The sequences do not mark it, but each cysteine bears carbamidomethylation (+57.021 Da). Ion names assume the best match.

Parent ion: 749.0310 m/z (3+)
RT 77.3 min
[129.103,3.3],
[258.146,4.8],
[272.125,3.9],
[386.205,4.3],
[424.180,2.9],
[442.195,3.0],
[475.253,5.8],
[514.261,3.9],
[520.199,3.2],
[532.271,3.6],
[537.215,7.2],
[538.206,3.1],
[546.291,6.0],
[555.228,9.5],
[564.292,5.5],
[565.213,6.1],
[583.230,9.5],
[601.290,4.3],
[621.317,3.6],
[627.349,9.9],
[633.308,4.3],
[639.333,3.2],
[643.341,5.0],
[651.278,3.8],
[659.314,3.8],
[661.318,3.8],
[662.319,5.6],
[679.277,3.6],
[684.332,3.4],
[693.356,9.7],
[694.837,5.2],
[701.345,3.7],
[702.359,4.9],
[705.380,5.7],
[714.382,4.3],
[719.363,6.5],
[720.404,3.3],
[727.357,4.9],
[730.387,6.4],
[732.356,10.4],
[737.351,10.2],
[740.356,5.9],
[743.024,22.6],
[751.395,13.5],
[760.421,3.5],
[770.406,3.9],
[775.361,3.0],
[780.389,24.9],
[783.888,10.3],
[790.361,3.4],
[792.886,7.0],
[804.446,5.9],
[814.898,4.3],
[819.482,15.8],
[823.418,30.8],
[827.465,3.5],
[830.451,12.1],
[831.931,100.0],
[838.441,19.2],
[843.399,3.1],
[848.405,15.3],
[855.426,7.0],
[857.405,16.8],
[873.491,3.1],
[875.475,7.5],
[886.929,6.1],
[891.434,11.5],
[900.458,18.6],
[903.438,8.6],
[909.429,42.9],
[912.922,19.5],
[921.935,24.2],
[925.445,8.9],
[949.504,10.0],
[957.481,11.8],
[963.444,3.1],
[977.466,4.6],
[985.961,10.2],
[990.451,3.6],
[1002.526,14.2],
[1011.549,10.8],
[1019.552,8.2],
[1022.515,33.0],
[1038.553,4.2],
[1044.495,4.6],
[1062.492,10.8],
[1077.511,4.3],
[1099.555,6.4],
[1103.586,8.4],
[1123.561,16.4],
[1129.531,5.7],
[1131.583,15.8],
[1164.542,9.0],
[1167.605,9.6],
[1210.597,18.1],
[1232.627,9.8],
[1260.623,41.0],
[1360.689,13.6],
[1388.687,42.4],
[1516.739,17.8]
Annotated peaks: 129.10 -> y1-H2O | 258.15 -> y2-NH3 | 386.21 -> y3-NH3 | 514.26 -> y4-H2O | 532.27 -> y4 | 564.29 -> int. PYFR | 565.21 -> b5-H2O | 583.23 -> b5 | 661.32 -> y5 | 693.36 -> y11-NH3²⁺ | 719.36 -> b12-H2O²⁺ | 743.02 -> prec-H2O³⁺ | 783.89 -> b13-H2O²⁺ | 790.36 -> y6 | 792.89 -> b13²⁺ | 823.42 -> y13-NH3²⁺ | 831.93 -> y13²⁺ | 848.41 -> b14-H2O²⁺ | 857.41 -> b14²⁺ | 900.46 -> y14²⁺ | 903.44 -> y7 | 912.92 -> b15-H2O²⁺ | 921.94 -> b15²⁺ | 957.48 -> y15²⁺ | 985.96 -> b16²⁺ | 1002.53 -> y8 | 1099.56 -> y9
Top candidate: EAMNHPYFRPVLEEEQQK
Reliability: confident, 99%
Modified residues: none
Mass error: +3.5 ppm
Share of listed intensity explained: 36%
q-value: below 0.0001
Precursor neutral mass: 2244.071 Da

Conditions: The study covers Homo sapiens and Toxoplasma gondii RH. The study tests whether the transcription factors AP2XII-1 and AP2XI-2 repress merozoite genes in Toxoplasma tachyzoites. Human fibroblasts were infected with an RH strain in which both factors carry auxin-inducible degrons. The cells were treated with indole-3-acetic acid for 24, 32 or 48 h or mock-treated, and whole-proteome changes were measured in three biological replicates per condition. Sample conditions: strain: RH AP2XII-1 mAID / AP2XI-2 mAID; material: infected human foreskin fibroblast cells; genotype: AP2XII-1 and AP2XI-2 conditional double knockdown (auxin-inducible degron); treatment: indole-3-acetic acid (AP2 depletion); time: 48 h; medium: DMEM with 10% fetal bovine serum. The protease here was trypsin. The instrument was Q Exactive HF.